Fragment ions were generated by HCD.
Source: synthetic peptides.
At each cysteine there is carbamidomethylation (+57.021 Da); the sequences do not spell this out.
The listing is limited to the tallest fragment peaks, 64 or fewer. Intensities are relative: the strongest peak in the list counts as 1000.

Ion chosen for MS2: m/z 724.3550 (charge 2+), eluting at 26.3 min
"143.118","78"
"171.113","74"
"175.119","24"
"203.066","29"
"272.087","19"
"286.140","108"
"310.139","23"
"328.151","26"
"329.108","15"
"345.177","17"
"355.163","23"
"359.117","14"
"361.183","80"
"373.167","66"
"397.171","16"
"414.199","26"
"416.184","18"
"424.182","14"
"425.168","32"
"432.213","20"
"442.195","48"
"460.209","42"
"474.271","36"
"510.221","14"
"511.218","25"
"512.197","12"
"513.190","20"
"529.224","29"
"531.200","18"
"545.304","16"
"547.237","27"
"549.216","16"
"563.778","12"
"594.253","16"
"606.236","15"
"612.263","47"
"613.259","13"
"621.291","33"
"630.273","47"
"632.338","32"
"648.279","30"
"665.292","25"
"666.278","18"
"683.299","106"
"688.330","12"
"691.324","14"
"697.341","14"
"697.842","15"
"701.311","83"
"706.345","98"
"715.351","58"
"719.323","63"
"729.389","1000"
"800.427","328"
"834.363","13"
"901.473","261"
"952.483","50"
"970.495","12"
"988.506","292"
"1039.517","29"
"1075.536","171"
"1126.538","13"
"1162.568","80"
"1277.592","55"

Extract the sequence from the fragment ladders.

Precursor m/z 724.3550 at 2+ works out to 1446.695 Da neutral mass.

The y ladder begins at 19.018 (water plus a proton) and is read from the C-terminus:
y1 175.119: +156.101 = R
y(n) 361.183: +186.064 = possibly W, or A + D, or E + G (order not shown)
y(n) 474.271: +113.088 = L/I
y(n) 545.304: +71.033 = A
y(n) 632.338: +87.034 = S
y(n) 729.389: +97.051 = P
y(n) 800.427: +71.038 = A
y(n) 901.473: +101.046 = T
y(n) 988.506: +87.033 = S
y(n) 1075.536: +87.030 = S
y(n) 1162.568: +87.032 = S
y(n) 1277.592: +115.024 = D
From the final y ion to the whole peptide (MH+): 170.11 = possibly A + V, or G + L/I (order not shown)

Take a proton (1.007) as the start and read the b series from the N-terminus:
b2 171.113: +170.106 = possibly A + V, or G + L/I (order not shown)
b3 286.140: +115.027 = D
b4 373.167: +87.027 = S
b5 460.209: +87.042 = S
b6 547.237: +87.028 = S
b7 648.279: +101.042 = T
b8 719.323: +71.044 = A

Together the steps give <170.106>DSSSTAPSAL<186.064>R, with each open stretch written as its mass. I and L are not distinguished.

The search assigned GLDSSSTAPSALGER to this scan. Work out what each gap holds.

- GL: calculated 170.106, observed 170.106
- GE: calculated 186.064, observed 186.064
Total: 1446.695 Da calculated, 1446.695 Da from the precursor.

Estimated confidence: very strong
Interpreted peaks: 729.389 [y7]; 800.427 [y8]; 988.506 [y10]; 901.473 [y9]; 1075.536 [y11]; 286.140 [b3]; 701.311 [b8-H2O]; 361.183 [y3]; 1162.568 [y12]; 143.118 [a2]; 171.113 [b2]; 373.167 [b4]; 719.323 [b8]; 715.351 [prec-H2O(2+)]; 1277.592 [y13]; 442.195 [b5-H2O]; 630.273 [b7-H2O]; 460.209 [b5]; 474.271 [y4]; 632.338 [y6]; 648.279 [b7]; 529.224 [b6-H2O]; 203.066 [internal-DS]; 547.237 [b6]; 175.119 [y1]; 355.163 [b4-H2O]; 345.177 [a4]; 545.304 [y5]; 691.324 [a8]; 1126.538 [b13-H2O]; 970.495 [y10-H2O]